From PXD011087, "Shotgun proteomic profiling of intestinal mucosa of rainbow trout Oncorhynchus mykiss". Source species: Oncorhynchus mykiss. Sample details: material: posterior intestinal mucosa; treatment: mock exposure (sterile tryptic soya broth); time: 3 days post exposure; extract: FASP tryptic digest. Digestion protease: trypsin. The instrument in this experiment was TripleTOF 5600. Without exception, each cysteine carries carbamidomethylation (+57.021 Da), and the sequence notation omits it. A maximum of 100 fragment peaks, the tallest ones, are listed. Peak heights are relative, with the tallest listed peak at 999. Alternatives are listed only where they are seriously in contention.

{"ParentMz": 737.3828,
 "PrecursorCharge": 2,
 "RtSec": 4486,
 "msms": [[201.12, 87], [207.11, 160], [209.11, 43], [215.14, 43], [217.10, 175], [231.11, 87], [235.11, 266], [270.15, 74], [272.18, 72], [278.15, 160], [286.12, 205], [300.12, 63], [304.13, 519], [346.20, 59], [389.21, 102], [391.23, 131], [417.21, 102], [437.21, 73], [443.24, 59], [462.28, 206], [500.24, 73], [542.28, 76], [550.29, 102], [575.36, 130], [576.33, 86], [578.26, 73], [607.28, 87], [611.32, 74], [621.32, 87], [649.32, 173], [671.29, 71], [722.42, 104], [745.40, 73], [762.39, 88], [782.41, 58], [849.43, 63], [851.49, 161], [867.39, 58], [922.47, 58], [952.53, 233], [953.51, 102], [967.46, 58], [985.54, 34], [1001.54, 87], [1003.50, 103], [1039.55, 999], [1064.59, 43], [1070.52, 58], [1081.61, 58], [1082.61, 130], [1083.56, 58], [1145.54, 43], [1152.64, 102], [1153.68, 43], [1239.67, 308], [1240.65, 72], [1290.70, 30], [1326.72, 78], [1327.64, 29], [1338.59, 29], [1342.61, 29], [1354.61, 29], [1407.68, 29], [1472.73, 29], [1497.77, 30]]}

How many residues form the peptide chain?
Residues: 13.

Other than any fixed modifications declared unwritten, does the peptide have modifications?
No modifications to list.

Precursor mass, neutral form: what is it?
Computed: 1472.751 Da. Method: (m/z − 1.00728) × 2.

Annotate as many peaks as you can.
mz,ion
278.15,y2
391.23,y3
462.28,y4
575.36,y5
722.42,y6
952.53,y8
1039.55,y9
1152.64,y10
1239.67,y11
1326.72,y12
235.11,b2
1327.64,b12
611.32,y11-H2O++
217.10,b2-H2O
304.13,b3-H2O
417.21,b4-H2O
207.11,a2
201.12,internal-SI

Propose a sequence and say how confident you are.
FSSISTEFLALMK
Confidence: 99%